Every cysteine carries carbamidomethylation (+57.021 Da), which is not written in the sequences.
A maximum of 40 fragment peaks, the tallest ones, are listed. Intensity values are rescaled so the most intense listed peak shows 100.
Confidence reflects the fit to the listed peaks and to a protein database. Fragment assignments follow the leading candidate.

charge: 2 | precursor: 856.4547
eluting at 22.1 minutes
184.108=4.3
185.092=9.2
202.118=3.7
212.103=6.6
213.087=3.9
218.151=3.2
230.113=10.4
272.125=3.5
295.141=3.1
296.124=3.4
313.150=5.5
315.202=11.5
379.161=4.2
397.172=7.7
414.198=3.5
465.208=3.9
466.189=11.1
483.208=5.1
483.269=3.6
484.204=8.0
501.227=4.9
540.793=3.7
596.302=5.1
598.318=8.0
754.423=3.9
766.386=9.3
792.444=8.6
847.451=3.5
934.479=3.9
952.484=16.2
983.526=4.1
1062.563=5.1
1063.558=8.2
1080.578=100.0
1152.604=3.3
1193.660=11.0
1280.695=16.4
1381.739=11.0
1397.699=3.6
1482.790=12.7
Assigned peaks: 218.151 is y2, 315.202 is y3, 598.318 is y6, 754.423 is y7, 983.526 is y9, 1080.578 is y10, 540.793 is y10++, 1193.660 is y11, 1280.695 is y12, 1381.739 is y13, 1482.790 is y14, 230.113 is b2, 1397.699 is b13, 1062.563 is y10-H2O, 1063.558 is y10-NH3, 212.103 is b2-H2O, 213.087 is b2-NH3, 313.150 is b3-H2O, 414.198 is b4-H2O, 501.227 is b5-H2O, 202.118 is a2, 847.451 is prec-H2O++, 483.269 is internal PTQR
Top candidate: QTTTSLPTQRPGEPAK (confidence 99%)
Modified residues: none | Theoretical neutral mass: 1710.8901 Da | Share of listed intensity explained: 69% | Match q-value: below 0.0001 | Protein: Uncharacterized protein (LMXM_02_0550, E9AJL7) | Species: Leishmania mexicana | Measured neutral mass: 1710.895 Da

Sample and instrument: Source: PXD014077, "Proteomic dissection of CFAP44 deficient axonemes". Species of origin: Leishmania mexicana MHOM/GT/2001/U1103. The protease here was trypsin. Instrument: Q Exactive, HCD.